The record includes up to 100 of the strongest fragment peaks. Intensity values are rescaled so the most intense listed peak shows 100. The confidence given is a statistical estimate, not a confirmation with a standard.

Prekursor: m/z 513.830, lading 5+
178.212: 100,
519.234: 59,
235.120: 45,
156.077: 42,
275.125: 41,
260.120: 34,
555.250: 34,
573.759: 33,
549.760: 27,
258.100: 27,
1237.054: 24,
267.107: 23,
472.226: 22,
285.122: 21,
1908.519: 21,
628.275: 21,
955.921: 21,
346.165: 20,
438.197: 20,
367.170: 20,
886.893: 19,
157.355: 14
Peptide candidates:
- HHSHEHHPHGHHPHAHHPHEH 90%
Chemical formula: C111H141N47O27 | Intensity explained: 53% | Bonds covered: 7 of 20 | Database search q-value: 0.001 | Order not shown by the fragments: S3-H7, P8-H12, P13-A15, P18-H19
Assignments:
  156.077 y1
  285.122 y2
  519.234 y4
  260.120 y4++
  549.760 y9++
  555.250 y14+++
  275.125 b2
  886.893 b15++
  267.107 y2-H2O
  235.120 HP internal
  346.165 HAH internal

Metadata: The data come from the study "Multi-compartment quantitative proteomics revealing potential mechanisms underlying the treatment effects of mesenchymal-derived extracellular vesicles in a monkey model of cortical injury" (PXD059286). Biological source: Macaca mulatta. Sample details: material: depleted plasma; health: cortical injury of primary motor cortex; time: 14 days after injury (before second infusion). The proteins were cleaved with trypsin. The peptide ions were fragmented by HCD; the mass spectrometer was Orbitrap Fusion Lumos.